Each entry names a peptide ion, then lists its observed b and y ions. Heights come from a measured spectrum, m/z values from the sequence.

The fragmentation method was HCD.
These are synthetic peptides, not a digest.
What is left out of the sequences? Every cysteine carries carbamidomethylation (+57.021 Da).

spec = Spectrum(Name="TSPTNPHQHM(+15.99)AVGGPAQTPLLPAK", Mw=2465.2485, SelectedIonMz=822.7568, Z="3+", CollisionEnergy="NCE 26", productMz=[147.113, 189.087, 315.203, 428.287, 501.230, 518.313, 546.824, 574.251, 575.335, 609.770, 638.424, 659.304, 687.815, 716.325, 735.342, 739.471, 800.370, 864.400, 867.530, 914.923, 934.994, 983.520, 1019.992, 1035.620, 1040.542, 1076.534, 1091.065, 1092.641, 1139.592, 1149.663, 1248.731, 1317.600, 1374.622, 1431.643], I=[6, 26, 91, 6, 6, 34, 11, 17, 4, 45, 34, 60, 21, 30, 4, 21, 15, 17, 15, 19, 6, 68, 19, 34, 13, 28, 13, 21, 81, 100, 15, 4, 4, 6], ann=["y1", "b2", "y3", "y4", "b5", "y10^2+", "y11^2+", "b10^2+", "y12^2+", "b11^2+", "y6", "b12^2+", "b13^2+", "b14^2+", "b7", "y7", "b16^2+", "b17^2+", "y8", "b18^2+", "y18^2+", "y19^2+", "b20^2+", "y10", "y20^2+", "b21^2+", "y21^2+", "y11", "y22^2+", "y12", "y13", "b12", "b13", "b14"])

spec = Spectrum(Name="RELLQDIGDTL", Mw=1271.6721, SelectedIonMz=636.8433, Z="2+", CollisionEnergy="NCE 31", productMz=[132.102, 233.150, 320.692, 378.206, 399.235, 405.198, 512.319, 518.282, 571.296, 640.378, 755.405, 868.489, 925.510, 1040.537, 1141.585], I=[11, 32, 3, 5, 10, 2, 18, 3, 5, 24, 100, 35, 22, 57, 7], ann=["y1", "y2", "b5^2+", "b6^2+", "b3", "y4", "b4", "y5", "b10^2+", "b5", "b6", "b7", "b8", "b9", "b10"])

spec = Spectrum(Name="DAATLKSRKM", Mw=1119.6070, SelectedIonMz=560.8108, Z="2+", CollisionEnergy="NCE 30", productMz=[187.071, 258.108, 278.153, 359.156, 381.736, 432.260, 434.254, 467.779, 472.240, 486.285, 503.297, 521.286, 649.381, 762.465, 843.468, 863.513, 934.550], I=[52, 50, 9, 40, 18, 66, 9, 84, 8, 94, 83, 76, 100, 64, 8, 60, 20], ann=["b2", "b3", "y2", "b4", "y6^2+", "y7^2+", "y3", "y8^2+", "b5", "b9^2+", "y9^2+", "y4", "y5", "y6", "b8", "y7", "y8"])

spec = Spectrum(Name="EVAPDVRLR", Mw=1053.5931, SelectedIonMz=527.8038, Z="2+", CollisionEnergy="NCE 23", productMz=[175.119, 229.118, 272.190, 288.203, 300.155, 378.230, 413.748, 444.304, 463.283, 512.235, 543.373, 658.399, 755.452, 767.405, 826.489, 880.489], I=[28, 28, 100, 5, 22, 94, 74, 3, 99, 24, 70, 3, 37, 4, 16, 13], ann=["y1", "b2", "y4^2+", "y2", "b3", "y6^2+", "y7^2+", "y3", "y8^2+", "b5", "y4", "y5", "y6", "b7", "y7", "b8"])

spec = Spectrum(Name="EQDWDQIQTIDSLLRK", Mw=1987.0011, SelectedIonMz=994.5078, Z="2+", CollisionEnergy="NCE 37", productMz=[147.113, 258.108, 303.214, 373.135, 416.298, 616.414, 731.441, 844.525, 945.573, 1073.631, 1186.715, 1314.774, 1429.801, 1615.880], I=[8, 25, 14, 13, 13, 90, 37, 30, 68, 100, 62, 36, 36, 11], ann=["y1", "b2", "y2", "b3", "y3", "y5", "y6", "y7", "y8", "y9", "y10", "y11", "y12", "y13"])

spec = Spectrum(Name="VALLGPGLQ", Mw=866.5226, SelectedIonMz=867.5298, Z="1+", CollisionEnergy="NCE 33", productMz=[147.076, 171.113, 260.160, 284.197, 317.182, 414.235, 471.256, 584.340, 608.377, 697.424, 721.461], I=[12, 8, 13, 25, 6, 100, 73, 17, 6, 4, 6], ann=["y1", "b2", "y2", "b3", "y3", "y4", "y5", "y6", "b7", "y7", "b8"])

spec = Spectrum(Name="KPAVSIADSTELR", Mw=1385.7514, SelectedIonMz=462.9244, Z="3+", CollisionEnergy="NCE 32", productMz=[175.119, 226.155, 259.650, 288.203, 297.192, 298.692, 303.166, 334.211, 396.261, 417.246, 483.293, 518.293, 596.377, 605.325, 667.414, 720.352, 782.441, 791.389], I=[36, 8, 4, 59, 9, 1, 2, 2, 20, 53, 95, 51, 100, 85, 17, 88, 15, 35], ann=["y1", "b2", "y4^2+", "y2", "b3", "b6^2+", "y5^2+", "b7^2+", "b4", "y3", "b5", "y4", "b6", "y5", "b7", "y6", "b8", "y7"])

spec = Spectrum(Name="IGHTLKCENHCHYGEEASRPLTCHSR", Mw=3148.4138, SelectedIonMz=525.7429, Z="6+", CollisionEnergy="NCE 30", productMz=[171.113, 175.119, 200.109, 262.151, 308.172, 325.703, 330.648, 395.537, 399.210, 405.718, 409.219, 435.716, 481.565, 496.559, 500.572, 522.303, 554.927, 557.283, 559.241, 592.801, 600.613, 612.935, 653.956, 655.949, 657.323, 660.288, 675.806, 699.643, 721.844, 744.335, 750.355, 780.671, 831.886, 834.015, 870.425, 876.713, 900.416], I=[10, 10, 12, 32, 16, 2, 2, 10, 32, 2, 12, 6, 2, 4, 4, 2, 22, 26, 12, 54, 16, 4, 8, 8, 66, 12, 6, 8, 26, 12, 100, 6, 24, 8, 8, 6, 8], ann=["b2", "y1", "y3^2+", "y2", "b3", "b6^2+", "y5^2+", "y10^3+", "y3", "b7^2+", "b4", "y7^2+", "y12^3+", "b12^3+", "y13^3+", "b5", "y14^3+", "y9^2+", "y4", "y10^2+", "y15^3+", "b15^3+", "y16^3+", "b16^3+", "y11^2+", "y5", "b11^2+", "y17^3+", "y12^2+", "b12^2+", "y13^2+", "y19^3+", "y14^2+", "y20^3+", "y7", "y21^3+", "y15^2+"])

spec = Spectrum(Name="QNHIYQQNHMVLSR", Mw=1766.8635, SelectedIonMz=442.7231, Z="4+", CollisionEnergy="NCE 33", productMz=[175.119, 243.109, 262.151, 303.176, 328.661, 371.705, 375.235, 380.168, 428.727, 474.303, 492.756, 493.252, 509.261, 547.276, 605.344, 638.317, 656.315, 694.859, 742.403, 784.374, 856.446, 984.504], I=[47, 5, 39, 3, 6, 23, 73, 23, 15, 100, 8, 8, 5, 3, 100, 30, 14, 3, 23, 5, 14, 9], ann=["y1", "b2", "y2", "y5^2+", "b5^2+", "y6^2+", "y3", "b3", "y7^2+", "y4", "y8^2+", "b4", "y12^3+", "y13^3+", "y5", "y10^2+", "b5", "y11^2+", "y6", "b6", "y7", "y8"])

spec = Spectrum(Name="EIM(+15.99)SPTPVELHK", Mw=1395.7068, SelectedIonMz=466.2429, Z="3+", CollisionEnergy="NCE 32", productMz=[147.113, 199.132, 243.134, 284.172, 361.713, 390.169, 397.256, 412.237, 460.764, 477.201, 504.280, 526.298, 574.254, 577.797, 625.367, 675.302, 722.420, 823.467, 920.520, 1007.552], I=[16, 1, 5, 39, 55, 7, 21, 7, 12, 6, 7, 42, 2, 2, 26, 3, 100, 8, 11, 2], ann=["y1", "y3^2+", "b2", "y2", "y6^2+", "b3", "y3", "y7^2+", "y8^2+", "b4", "y9^2+", "y4", "b5", "y10^2+", "y5", "b6", "y6", "y7", "y8", "y9"])

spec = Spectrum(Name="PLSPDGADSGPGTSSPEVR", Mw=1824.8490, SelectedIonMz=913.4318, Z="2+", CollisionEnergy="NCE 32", productMz=[175.119, 211.144, 274.187, 298.176, 403.230, 465.238, 500.283, 510.256, 587.315, 594.778, 638.314, 674.347, 753.341, 764.847, 775.394, 808.363, 832.416, 840.373, 897.395, 929.469, 986.490, 1073.522, 1188.549, 1259.586, 1316.608, 1431.635, 1528.687, 1615.719], I=[21, 53, 11, 66, 2, 2, 31, 10, 20, 2, 6, 27, 10, 100, 12, 49, 8, 4, 3, 79, 64, 82, 57, 16, 52, 19, 75, 32], ann=["y1", "b2", "y2", "b3", "y3", "y9^2+", "y4", "b5", "y5", "y12^2+", "b7", "y6", "b8", "y16^2+", "y7", "y17^2+", "y8", "b9", "b10", "y9", "y10", "y11", "y12", "y13", "y14", "y15", "y16", "y17"])

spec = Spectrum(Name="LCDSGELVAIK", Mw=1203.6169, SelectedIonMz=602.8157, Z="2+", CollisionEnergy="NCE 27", productMz=[147.113, 260.197, 274.122, 331.234, 389.149, 430.302, 476.181, 543.386, 546.274, 662.245, 672.429, 729.451, 775.329, 816.483, 874.398, 931.509, 945.435, 1058.519, 1091.540], I=[9, 5, 46, 16, 11, 6, 3, 6, 46, 2, 3, 15, 2, 26, 2, 100, 4, 1, 21], ann=["y1", "y2", "b2", "y3", "b3", "y4", "b4", "y5", "y10^2+", "b6", "y6", "y7", "b7", "y8", "b8", "y9", "b9", "b10", "y10"])